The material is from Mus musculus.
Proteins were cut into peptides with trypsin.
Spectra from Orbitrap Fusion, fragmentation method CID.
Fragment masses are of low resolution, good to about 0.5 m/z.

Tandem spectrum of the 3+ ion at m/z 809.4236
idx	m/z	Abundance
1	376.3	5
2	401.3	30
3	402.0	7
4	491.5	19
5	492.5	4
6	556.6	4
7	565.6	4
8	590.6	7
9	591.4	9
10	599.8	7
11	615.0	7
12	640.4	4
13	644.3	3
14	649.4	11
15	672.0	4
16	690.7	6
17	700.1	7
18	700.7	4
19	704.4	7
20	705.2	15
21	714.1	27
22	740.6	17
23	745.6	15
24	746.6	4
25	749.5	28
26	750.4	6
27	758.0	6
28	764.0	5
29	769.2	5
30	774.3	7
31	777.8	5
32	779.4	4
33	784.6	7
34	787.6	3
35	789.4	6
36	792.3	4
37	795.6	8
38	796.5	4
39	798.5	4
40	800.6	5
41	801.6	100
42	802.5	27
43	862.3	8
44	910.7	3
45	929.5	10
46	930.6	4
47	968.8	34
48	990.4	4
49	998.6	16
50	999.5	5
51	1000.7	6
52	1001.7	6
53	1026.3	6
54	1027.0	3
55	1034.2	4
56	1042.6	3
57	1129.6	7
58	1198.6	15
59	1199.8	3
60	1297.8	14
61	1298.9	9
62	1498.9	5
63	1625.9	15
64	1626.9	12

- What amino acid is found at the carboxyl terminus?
  Lysine, written K.

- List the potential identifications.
  SSLATMAHAQSLVEAQPNVDK[TMT6plex] (0.99)

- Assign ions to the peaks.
  m/z 376.3: y1
m/z 401.3: y5++
m/z 491.5: y2
m/z 492.5: y2 isotope
m/z 565.6: y8++
m/z 590.6: y3
m/z 591.4: b6
m/z 599.8: b12++
m/z 615.0: y9++
m/z 649.4: b13++
m/z 714.1: b14++ or y18+++
m/z 740.6: b15-H2O++
m/z 745.6: y19-H2O+++
m/z 749.5: b15++
m/z 784.6: y5-NH3
m/z 801.6: y5
m/z 802.5: y5 isotope
m/z 862.3: b17++
m/z 929.5: y6
m/z 930.6: y6 isotope
m/z 968.8: b19++
m/z 998.6: b10
m/z 999.5: b10 isotope
m/z 1000.7: y7
m/z 1129.6: y8
m/z 1198.6: b12
m/z 1199.8: b12 isotope
m/z 1297.8: b13
m/z 1298.9: b13 isotope
m/z 1625.9: b16
m/z 1626.9: b16 isotope

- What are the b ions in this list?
  b6, b10, b12, b13, b15, b16, b17 and b19.

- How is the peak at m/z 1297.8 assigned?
  Ion: b13. m/z: 1297.8. Corresponds to the first 13 residues (SSLATMAHAQSLV), charge 1+.

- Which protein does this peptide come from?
  2-oxoglutarate dehydrogenase complex component E1 (Ogdh, Q60597), residues 102 to 122.

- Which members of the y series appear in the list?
  y1, y2, y3, y5, y6, y7, y8 and y9.